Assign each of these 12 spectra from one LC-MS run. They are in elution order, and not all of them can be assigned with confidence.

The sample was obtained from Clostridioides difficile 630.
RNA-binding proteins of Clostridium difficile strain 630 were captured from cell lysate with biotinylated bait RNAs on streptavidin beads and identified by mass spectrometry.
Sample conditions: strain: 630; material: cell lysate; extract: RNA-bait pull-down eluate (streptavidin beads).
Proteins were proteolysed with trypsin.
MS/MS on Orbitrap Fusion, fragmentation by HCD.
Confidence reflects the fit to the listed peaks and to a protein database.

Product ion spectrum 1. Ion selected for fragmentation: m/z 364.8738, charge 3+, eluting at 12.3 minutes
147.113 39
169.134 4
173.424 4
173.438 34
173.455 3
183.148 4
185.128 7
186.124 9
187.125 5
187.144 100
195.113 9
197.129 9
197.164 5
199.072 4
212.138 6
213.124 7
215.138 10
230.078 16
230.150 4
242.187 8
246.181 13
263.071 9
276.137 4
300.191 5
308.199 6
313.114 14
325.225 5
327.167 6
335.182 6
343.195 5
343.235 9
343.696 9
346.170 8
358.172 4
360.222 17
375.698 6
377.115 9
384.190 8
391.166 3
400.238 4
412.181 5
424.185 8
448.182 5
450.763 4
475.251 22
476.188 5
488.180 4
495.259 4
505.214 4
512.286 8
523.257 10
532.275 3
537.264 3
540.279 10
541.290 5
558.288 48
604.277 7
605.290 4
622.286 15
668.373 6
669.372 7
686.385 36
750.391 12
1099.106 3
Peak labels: 558.288 y5-CH4SO, 147.113 y1, 686.385 y6-CH4SO, 475.251 y4, 360.222 y3, 622.286 y5, 246.181 y2, 750.391 y6, 377.115 internal-M(ox)DN, 343.696 y6-CH4SO^2, 343.235 b3, 604.277 y5-H2O, 213.124 b2-NH3, 375.698 y6^2, 212.138 b2-H2O, 325.225 b3-H2O, 343.195 y3-NH3, 230.150 b2, 391.166 internal-KM(ox)D
Rank 1: KTLKM(ox)DNVK, 98%
Elemental formula: C46H85N13O15S | Precursor mass error: -1.2 ppm | Matched intensity: 40% | Organism: Clostridioides difficile | Neutral mass: 1091.600 Da | Order not shown by the fragments: K1-T2

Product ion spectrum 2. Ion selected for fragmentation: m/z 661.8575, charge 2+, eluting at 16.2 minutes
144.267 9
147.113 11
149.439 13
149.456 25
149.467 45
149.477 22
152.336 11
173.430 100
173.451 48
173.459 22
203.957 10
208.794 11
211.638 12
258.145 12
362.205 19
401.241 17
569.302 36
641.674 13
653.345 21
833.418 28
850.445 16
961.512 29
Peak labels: 569.302 b5, 961.512 b8, 833.418 b7, 653.345 prec-NH3^2, 362.205 y3, 258.145 y2-NH3, 147.113 y1
Rank 1: RLPSDTYKSQK, 85%
Elemental formula: C57H95N17O19 | Precursor mass error: +1.1 ppm | Matched intensity: 29% | Organism: Clostridioides difficile | Neutral mass: 1321.700 Da | Order not shown by the fragments: R1-D5, T6-Y7, S9-Q10

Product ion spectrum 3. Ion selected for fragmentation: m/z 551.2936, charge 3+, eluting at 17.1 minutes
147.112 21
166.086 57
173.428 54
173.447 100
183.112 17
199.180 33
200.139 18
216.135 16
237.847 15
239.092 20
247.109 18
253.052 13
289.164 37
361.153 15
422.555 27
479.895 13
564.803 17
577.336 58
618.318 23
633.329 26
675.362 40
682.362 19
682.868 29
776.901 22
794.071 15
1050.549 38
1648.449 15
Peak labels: 577.336 y5, 1050.549 y10, 289.164 y5^2, 776.901 y14^2, 147.112 y1, 247.109 b2, 183.112 b2-CH4SO, 361.153 b3
Rank 1: VM(ox)NLKSDTGINTSKK, 85%
Elemental formula: C68H122N20O25S | Precursor mass error: -1.3 ppm | Matched intensity: 29% | Organism: Clostridioides difficile | Neutral mass: 1650.859 Da | Order not shown by the fragments: L4-K5, S6-I10, N11-K14

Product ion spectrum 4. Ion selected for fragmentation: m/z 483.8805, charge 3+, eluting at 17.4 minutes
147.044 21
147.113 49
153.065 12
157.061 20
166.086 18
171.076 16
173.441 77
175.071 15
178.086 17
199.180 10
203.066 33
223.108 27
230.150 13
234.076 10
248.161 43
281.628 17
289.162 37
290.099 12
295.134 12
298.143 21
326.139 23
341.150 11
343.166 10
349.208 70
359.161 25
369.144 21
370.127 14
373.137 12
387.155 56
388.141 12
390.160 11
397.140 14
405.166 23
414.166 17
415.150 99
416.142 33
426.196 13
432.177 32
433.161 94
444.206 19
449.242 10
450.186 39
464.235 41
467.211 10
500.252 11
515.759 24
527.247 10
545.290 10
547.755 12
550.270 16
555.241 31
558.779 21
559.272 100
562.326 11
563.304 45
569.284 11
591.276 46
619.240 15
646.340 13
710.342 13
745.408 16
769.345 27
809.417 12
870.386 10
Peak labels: none made
Rank 1: not identified
Neutral mass: 1448.620 Da

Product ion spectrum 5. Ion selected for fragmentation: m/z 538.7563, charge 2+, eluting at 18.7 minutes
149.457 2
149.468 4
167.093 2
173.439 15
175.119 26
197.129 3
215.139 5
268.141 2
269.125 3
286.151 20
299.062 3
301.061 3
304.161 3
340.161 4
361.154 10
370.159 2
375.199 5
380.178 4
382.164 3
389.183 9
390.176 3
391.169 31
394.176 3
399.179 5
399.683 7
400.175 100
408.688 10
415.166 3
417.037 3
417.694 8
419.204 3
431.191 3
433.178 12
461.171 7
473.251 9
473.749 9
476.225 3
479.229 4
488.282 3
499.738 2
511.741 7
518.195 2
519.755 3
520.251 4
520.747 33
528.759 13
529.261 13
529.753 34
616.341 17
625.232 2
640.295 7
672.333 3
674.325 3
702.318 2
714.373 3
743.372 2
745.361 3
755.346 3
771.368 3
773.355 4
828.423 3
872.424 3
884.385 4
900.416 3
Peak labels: none made
Rank 1: no confident match
Neutral mass: 1075.498 Da

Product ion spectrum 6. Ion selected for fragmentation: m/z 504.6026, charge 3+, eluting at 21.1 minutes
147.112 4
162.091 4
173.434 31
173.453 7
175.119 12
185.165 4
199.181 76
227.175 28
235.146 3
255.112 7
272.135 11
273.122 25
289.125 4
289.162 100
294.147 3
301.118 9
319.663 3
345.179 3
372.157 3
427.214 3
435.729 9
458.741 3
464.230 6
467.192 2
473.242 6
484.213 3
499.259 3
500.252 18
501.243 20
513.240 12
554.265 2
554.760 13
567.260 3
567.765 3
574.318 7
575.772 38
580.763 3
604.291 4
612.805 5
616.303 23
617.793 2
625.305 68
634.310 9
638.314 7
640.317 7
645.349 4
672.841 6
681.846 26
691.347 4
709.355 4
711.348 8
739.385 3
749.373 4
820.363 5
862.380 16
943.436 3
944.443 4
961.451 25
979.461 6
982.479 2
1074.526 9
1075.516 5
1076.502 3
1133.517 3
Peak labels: none made
Rank 1: not identified
Neutral mass: 1510.786 Da

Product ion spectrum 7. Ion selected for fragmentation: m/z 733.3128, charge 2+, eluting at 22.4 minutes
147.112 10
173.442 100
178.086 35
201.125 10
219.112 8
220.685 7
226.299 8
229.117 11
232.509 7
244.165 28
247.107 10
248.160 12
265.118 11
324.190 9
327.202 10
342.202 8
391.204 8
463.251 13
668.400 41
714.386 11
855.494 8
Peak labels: none made
Rank 1: no peptide assigned
Neutral mass: 1464.611 Da

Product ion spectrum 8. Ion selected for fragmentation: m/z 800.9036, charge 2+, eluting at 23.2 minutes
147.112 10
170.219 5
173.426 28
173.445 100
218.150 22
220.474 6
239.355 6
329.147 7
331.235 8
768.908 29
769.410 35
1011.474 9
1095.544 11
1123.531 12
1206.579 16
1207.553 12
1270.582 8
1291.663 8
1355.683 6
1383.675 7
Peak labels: 769.410 prec-CH4SO^2+i, 768.908 prec-CH4SO^2, 218.150 y2, 1206.579 b12-CH4SO, 1123.531 b11, 1095.544 a11, 147.112 y1, 1270.582 b12, 331.235 y3, 1383.675 b13
Rank 1: VGGSDRYSTSLM(ox)IAK, 85%
Elemental formula: C67H113N19O24S | Precursor mass error: -0.0 ppm | Matched intensity: 46% | Organism: Clostridioides difficile | Neutral mass: 1599.793 Da | Order not shown by the fragments: V1-L11

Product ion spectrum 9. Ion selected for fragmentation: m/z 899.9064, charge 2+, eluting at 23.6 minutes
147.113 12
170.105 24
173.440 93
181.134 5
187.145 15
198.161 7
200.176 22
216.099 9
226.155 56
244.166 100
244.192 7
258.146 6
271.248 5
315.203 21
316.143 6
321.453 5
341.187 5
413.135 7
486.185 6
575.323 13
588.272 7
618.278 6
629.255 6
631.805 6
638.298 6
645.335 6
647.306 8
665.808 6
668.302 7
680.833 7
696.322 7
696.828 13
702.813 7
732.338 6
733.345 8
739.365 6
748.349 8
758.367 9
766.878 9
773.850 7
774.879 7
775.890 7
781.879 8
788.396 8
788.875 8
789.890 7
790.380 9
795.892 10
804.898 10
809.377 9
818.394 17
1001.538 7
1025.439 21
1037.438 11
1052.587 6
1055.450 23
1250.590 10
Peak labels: none made
Rank 1: none found
Neutral mass: 1797.798 Da

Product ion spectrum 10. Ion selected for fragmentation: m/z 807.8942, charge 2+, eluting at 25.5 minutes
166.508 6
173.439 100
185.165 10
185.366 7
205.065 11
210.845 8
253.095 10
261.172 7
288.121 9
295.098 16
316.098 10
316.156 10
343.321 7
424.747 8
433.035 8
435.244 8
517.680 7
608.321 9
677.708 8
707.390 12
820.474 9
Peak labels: none made
Rank 1: no reliable match
Neutral mass: 1613.774 Da

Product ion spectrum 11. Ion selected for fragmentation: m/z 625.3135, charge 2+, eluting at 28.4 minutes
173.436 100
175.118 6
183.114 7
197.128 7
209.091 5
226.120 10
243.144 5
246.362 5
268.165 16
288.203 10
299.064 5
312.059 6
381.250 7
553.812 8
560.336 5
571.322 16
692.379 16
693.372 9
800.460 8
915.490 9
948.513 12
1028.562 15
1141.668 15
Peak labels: none made
Rank 1: unknown
Neutral mass: 1248.612 Da

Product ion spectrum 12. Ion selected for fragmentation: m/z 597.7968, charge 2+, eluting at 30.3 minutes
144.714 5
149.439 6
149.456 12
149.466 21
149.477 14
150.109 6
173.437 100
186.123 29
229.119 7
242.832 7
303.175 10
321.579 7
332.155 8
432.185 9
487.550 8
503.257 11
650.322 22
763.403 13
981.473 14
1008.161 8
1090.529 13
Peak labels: none made
Rank 1: no peptide assigned
Neutral mass: 1193.579 Da